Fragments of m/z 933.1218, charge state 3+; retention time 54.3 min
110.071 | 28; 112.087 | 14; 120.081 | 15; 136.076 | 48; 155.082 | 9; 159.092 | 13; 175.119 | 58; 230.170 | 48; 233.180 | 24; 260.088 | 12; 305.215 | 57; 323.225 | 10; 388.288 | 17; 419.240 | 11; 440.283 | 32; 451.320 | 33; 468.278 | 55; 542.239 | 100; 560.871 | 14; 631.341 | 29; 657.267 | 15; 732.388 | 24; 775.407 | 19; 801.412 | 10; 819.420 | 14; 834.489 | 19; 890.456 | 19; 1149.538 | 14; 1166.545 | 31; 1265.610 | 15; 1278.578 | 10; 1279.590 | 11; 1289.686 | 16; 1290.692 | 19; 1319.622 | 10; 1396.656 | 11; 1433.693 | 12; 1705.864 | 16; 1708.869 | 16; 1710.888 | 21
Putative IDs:
* [+304.2071]-YYTSASGDEMVSLK[+304.2071]DYCTR (99%)
PTMs: a TMTpro tag on the N-terminus and a TMTpro tag on K14
Molecular formula: C109[13C]14H191N25[15N]4O40S2
Precursor error: -5.7 ppm
Share of listed intensity explained: 58%
Source protein: Heat shock protein HSP 90-alpha (HSP90AA1, P07900)
Residues whose order the peaks leave open: S6-D8, M10-V11, S12-K14, Y16-T18
Fragment ions:
112.087 R-NH3 immonium
136.076 Y immonium
175.119 y1
260.088 internal SGD
305.215 tag ion
440.283 a1
468.278 b1
542.239 y4
631.341 b2
657.267 y5
732.388 b3
801.412 b4-H2O
819.420 b4
890.456 b5
1149.538 b8
1278.578 b9
1279.590 b9+i
1289.686 y8
1290.692 y8+i

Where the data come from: Sample organism: Homo sapiens. Sample details: strain: LNCaP; material: nuclear lysate. The digesting enzyme was trypsin. Setup: Orbitrap Exploris 480, HCD.